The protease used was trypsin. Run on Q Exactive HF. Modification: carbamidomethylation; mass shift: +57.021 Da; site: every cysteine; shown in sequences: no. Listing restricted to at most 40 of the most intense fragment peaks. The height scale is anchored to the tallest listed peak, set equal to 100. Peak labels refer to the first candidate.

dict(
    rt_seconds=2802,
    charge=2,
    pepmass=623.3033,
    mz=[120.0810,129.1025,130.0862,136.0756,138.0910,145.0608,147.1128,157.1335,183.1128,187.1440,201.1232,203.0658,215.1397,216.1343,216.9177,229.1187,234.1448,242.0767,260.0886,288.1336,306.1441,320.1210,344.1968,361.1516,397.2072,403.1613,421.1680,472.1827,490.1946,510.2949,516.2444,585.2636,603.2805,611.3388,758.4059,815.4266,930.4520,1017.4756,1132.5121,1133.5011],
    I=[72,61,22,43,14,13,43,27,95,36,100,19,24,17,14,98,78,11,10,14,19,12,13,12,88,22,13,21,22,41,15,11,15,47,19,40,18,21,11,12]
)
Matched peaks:
- a2, 201.12
- b2, 229.12
- y3, 397.21
- y2, 234.14
- immonium F, 120.08
- y1-H2O, 129.10
- y5, 611.34
- y1, 147.11
- immonium Y, 136.08
- y4, 510.29
- y7, 815.43
- TL-CO internal, 187.14
- TL internal, 215.14
- y1-NH3, 130.09
- y9, 1017.48
- GFT internal, 306.14
- DS internal, 203.07
- y6, 758.41
- y8, 930.45
- y2-H2O, 216.13
- GFT-H2O internal, 288.13
- N[+0.9840]GFT internal, 421.17
- N[+0.9840]GF internal, 320.12
- y10, 1132.51
- SN[+0.9840]G-H2O internal, 242.08
- SN[+0.9840]G internal, 260.09
Sequence: LDSN[+0.9840]GFTLYSK [0.99]
Modified residues: deamidation on N4 | Elemental formula: C56H84N12O20 | Intensity explained: 76% | From protein: Peroxidase (PROFUN_02873, A0A2P6NRY4) | Protein positions: 409-419 | Residues the ladder does not order: none